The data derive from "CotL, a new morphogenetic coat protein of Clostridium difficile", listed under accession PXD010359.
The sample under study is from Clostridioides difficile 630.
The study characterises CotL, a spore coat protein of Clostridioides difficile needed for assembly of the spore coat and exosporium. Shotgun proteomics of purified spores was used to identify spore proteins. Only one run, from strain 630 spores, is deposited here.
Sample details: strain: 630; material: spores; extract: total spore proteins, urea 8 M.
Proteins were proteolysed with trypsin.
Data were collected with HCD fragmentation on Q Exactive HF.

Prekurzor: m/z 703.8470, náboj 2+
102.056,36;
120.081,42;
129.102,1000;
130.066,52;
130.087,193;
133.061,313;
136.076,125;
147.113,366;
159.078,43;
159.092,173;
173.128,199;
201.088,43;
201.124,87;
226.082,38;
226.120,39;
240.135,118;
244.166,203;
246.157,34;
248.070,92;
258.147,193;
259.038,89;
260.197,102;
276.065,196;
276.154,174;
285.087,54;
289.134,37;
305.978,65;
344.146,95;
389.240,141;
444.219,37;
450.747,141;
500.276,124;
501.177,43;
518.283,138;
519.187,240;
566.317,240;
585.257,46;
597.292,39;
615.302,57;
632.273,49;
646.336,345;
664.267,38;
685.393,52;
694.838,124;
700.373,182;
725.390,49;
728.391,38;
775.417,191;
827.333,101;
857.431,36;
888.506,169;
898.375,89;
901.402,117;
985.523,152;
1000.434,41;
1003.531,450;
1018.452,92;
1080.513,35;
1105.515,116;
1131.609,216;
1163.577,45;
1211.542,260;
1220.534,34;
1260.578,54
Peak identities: y1 +K at 147.11; y2 +E at 276.15; y3 +L at 389.24; y4 +E at 518.28; y6 +EK at 775.42; y7 +I at 888.51; y8 +D at 1003.53; y9++ +K at 566.32; y10++ +C[Carbamidomethyl] at 646.34; b2 +DC[Carbamidomethyl] at 276.07; b4 +KD at 519.19; b5 +I at 632.27; b8 +EKE at 1018.45; b10 +LE at 1260.58; y1-H2O at 129.10; y1-NH3 at 130.09; y2-H2O at 258.15; y4-H2O at 500.28; y8-H2O at 985.52; b4-H2O at 501.18; b8-H2O at 1000.43; a2 at 248.07; precursor-H2O++ at 694.84; int. C[Carbamidomethyl]K at 289.13; imm. E at 102.06
Leading candidate: DC[Carbamidomethyl]KDIEKELEK, probability 99%
PTMs: carbamidomethylation on C2
Chemical formula: C58H99N15O23S
Cleavages seen: 9 of 10
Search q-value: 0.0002
Species: Clostridioides difficile
Observed mass: 1405.679 Da